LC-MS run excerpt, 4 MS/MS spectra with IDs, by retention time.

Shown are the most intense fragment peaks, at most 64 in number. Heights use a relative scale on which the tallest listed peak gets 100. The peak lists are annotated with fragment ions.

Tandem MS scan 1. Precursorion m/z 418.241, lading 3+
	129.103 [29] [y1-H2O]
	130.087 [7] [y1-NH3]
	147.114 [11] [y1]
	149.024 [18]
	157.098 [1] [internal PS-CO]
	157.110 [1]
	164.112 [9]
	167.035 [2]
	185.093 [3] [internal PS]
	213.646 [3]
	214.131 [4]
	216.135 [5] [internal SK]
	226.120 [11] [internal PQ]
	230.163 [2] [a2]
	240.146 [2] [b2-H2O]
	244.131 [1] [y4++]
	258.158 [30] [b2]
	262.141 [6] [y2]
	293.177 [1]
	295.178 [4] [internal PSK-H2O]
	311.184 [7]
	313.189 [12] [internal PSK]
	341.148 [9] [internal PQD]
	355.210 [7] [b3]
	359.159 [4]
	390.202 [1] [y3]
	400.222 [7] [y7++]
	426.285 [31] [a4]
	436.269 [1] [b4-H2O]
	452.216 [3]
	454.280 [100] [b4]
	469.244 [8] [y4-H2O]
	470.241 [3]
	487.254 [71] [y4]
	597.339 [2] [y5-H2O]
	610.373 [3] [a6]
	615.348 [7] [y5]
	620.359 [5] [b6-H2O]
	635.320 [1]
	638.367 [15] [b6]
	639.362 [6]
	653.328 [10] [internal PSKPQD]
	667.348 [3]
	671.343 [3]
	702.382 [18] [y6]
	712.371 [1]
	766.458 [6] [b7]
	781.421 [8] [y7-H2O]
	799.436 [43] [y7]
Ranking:
1. RTPVPSKPQDK [0.99]
Explained intensity: 87%

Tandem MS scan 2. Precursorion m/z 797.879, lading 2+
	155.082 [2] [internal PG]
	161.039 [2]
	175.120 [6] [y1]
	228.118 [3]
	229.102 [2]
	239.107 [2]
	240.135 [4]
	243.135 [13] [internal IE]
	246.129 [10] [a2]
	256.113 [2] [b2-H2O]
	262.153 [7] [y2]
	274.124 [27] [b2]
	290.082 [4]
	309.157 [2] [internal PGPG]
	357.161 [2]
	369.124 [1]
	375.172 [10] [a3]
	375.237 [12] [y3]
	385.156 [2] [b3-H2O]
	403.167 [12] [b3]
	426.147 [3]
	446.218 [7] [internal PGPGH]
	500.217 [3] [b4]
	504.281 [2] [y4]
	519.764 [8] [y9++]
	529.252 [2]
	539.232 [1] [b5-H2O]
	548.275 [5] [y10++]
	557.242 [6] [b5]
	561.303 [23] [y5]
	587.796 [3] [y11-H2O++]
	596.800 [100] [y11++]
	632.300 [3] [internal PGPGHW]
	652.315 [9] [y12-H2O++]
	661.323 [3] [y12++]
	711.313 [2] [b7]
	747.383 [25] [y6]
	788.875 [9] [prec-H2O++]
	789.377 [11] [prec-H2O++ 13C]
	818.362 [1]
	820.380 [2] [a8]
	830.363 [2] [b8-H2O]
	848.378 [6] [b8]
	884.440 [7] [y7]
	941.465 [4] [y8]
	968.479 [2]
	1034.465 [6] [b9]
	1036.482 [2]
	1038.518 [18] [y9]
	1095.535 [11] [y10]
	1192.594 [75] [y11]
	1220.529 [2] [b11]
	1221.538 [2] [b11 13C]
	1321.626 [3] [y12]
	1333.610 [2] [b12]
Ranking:
1. C(cam)IEPGPGHWGELSR [0.99]
Explained intensity: 94%

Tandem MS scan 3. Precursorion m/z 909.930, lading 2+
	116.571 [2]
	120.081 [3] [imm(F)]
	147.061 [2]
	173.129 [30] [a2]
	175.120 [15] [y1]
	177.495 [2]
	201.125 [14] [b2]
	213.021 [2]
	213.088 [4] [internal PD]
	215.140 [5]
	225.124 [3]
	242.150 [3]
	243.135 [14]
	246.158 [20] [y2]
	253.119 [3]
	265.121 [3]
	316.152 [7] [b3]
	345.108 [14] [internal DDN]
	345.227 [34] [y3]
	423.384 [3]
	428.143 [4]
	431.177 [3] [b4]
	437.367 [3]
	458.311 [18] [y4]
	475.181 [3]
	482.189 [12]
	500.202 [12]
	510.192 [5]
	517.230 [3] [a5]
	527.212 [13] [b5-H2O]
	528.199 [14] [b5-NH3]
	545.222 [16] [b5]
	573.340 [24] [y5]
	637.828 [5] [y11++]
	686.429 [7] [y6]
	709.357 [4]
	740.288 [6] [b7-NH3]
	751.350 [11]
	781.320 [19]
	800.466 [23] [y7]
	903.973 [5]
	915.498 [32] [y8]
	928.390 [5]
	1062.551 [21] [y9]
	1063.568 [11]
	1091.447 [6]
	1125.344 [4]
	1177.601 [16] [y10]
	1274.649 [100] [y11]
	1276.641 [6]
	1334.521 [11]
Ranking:
1. TVDDNPDFDNLDIVAR [0.99]
Explained intensity: 73%

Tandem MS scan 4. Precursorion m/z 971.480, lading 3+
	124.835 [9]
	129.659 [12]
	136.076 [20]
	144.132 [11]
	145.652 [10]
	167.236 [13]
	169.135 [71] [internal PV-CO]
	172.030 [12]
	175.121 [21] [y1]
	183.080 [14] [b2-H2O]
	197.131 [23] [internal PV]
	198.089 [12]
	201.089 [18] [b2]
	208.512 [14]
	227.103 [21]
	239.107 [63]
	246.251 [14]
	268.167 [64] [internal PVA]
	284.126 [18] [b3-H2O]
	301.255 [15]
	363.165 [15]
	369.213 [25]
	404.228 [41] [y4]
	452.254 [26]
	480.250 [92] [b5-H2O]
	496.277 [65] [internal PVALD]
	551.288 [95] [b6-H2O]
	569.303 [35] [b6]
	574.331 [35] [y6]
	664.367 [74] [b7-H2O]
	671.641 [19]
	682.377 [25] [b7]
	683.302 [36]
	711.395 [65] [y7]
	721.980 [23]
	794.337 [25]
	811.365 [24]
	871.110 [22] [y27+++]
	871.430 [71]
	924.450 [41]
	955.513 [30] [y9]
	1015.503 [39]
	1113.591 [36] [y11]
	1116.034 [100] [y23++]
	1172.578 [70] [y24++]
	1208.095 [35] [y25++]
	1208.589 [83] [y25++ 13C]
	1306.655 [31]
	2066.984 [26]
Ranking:
1. EATPVALDSDTSGAENAAVSAMLHAVAASR [0.90]
Explained intensity: 64%

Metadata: Organism(s): Homo sapiens. Spectra were acquired by HCD fragmentation.